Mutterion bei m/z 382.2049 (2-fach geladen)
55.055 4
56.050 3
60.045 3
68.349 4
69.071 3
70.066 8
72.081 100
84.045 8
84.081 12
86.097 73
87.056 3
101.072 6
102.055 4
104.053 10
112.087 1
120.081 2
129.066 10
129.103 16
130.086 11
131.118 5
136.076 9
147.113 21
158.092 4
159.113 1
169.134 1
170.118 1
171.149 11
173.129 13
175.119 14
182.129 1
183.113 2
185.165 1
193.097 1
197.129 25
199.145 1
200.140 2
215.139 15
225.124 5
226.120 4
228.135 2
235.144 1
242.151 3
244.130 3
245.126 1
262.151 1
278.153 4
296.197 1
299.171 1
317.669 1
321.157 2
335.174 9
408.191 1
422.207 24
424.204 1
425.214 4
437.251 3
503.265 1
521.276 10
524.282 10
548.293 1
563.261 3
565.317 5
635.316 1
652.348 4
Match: EIVSGMK (near certain, 99%)
Mods: none
Molecular formula: C32H58N8O11S
Monoisotopic mass: 762.3946 Da
Error: +0.9 ppm
Share of listed intensity explained: 64%
Bond coverage: 5 of 6
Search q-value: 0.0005
Protein match: Rho GDP-dissociation inhibitor 1 (ARHGDIA, P52565)
Location: 121-127
Order taken from the database: E1-I2
Peak assignments:
55.055 4 (none)
56.050 3 (none)
60.045 3 (imm(S))
68.349 4 (none)
69.071 3 (none)
70.066 8 (none)
72.081 100 (imm(V))
84.045 8 (imm(E-H2O))
84.081 12 (imm(K-NH3))
86.097 73 (imm(L/I))
87.056 3 (none)
101.072 6 (none)
102.055 4 (a1)
104.053 10 (imm(M))
112.087 1 (none)
120.081 2 (none)
129.066 10 (none)
129.103 16 (y1-H2O)
130.086 11 (y1-NH3)
131.118 5 (none)
136.076 9 (none)
147.113 21 (y1)
158.092 4 (none)
159.113 1 (none)
169.134 1 (none)
170.118 1 (none)
171.149 11 (none)
173.129 13 (none)
175.119 14 (none)
182.129 1 (none)
183.113 2 (none)
185.165 1 (none)
193.097 1 (none)
197.129 25 (none)
199.145 1 (none)
200.140 2 (none)
215.139 15 (a2)
225.124 5 (b2-H2O)
226.120 4 (internal VSG-H2O)
228.135 2 (none)
235.144 1 (none)
242.151 3 (none)
244.130 3 (internal VSG)
245.126 1 (none)
262.151 1 (none)
278.153 4 (y2)
296.197 1 (none)
299.171 1 (none)
317.669 1 (none)
321.157 2 (none)
335.174 9 (y3)
408.191 1 (none)
422.207 24 (y4)
424.204 1 (none)
425.214 4 (none)
437.251 3 (none)
503.265 1 (y5-H2O)
521.276 10 (y5)
524.282 10 (none)
548.293 1 (none)
563.261 3 (none)
565.317 5 (none)
635.316 1 (none)
652.348 4 (none)

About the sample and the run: Taxon: Homo sapiens. Conditions of this sample: material: prostate tissue; clinical group: benign prostatic hyperplasia. Digestion was done with trypsin. Instrument = Q Exactive; fragmentation = HCD.